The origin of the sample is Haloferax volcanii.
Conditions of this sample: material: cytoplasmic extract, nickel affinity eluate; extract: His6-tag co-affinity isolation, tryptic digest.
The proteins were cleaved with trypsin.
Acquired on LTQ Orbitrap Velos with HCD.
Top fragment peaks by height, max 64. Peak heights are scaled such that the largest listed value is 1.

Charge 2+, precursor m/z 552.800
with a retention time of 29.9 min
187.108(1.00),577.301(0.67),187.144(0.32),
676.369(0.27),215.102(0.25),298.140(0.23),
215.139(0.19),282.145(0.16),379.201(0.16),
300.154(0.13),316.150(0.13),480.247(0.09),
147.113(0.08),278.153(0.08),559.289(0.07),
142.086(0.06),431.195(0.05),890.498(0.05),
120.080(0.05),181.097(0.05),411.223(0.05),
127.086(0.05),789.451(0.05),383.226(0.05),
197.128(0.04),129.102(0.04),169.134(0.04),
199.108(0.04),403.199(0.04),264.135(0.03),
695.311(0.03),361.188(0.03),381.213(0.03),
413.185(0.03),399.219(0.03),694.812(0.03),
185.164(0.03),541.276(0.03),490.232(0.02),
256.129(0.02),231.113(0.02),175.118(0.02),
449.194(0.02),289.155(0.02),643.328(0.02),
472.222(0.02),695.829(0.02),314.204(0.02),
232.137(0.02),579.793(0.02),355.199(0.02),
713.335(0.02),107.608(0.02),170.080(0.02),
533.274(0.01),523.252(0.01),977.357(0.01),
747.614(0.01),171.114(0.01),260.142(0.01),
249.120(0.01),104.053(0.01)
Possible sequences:
1. DVTIVPTTMK, 99%
Elemental formula: C48H85N11O16S | Calculated mass: 1103.5896 Da | Share of listed intensity explained: 84% | Protein: Putative nickel insertion protein (larC, A0A8T5C467) | Position in protein: 371-380 | Precursor neutral mass: 1103.585 Da | Residues whose order the peaks leave open: D1-V2
Labelled peaks:
187.108(1.00) (a2),577.301(0.67) (y5),187.144(0.32) (int(TI-28)),
676.369(0.27) (y6),215.102(0.25) (b2),298.140(0.23) (b3-18),
215.139(0.19) (int(TI)),282.145(0.16) (int(PTT-18)),379.201(0.16) (y3),
300.154(0.13) (int(PTT)),316.150(0.13) (b3),480.247(0.09) (y4),
147.113(0.08) (y1),278.153(0.08) (y2),559.289(0.07) (y5-18),
142.086(0.06) (none),431.195(0.05) (int(PTTM)),890.498(0.05) (y8),
120.080(0.05) (none),181.097(0.05) (int(PT-18)),411.223(0.05) (b4-18),
127.086(0.05) (none),789.451(0.05) (y7),383.226(0.05) (none),
197.128(0.04) (int(VP)),129.102(0.04) (y1-18),169.134(0.04) (int(VP-28)),
199.108(0.04) (int(PT)),403.199(0.04) (none),264.135(0.03) (none),
695.311(0.03) (none),361.188(0.03) (y3-18),381.213(0.03) (none),
413.185(0.03) (none),399.219(0.03) (none),694.812(0.03) (none),
185.164(0.03) (none),541.276(0.03) (none),490.232(0.02) (none),
256.129(0.02) (none),231.113(0.02) (none),175.118(0.02) (none),
449.194(0.02) (none),289.155(0.02) (y5(2+)),643.328(0.02) (none),
472.222(0.02) (none),695.829(0.02) (none),314.204(0.02) (none),
232.137(0.02) (none),579.793(0.02) (none),355.199(0.02) (none),
713.335(0.02) (none),107.608(0.02) (none),170.080(0.02) (none),
533.274(0.01) (none),523.252(0.01) (none),977.357(0.01) (none),
747.614(0.01) (none),171.114(0.01) (int(PT-28)),260.142(0.01) (y2-18),
249.120(0.01) (none),104.053(0.01) (imm. M)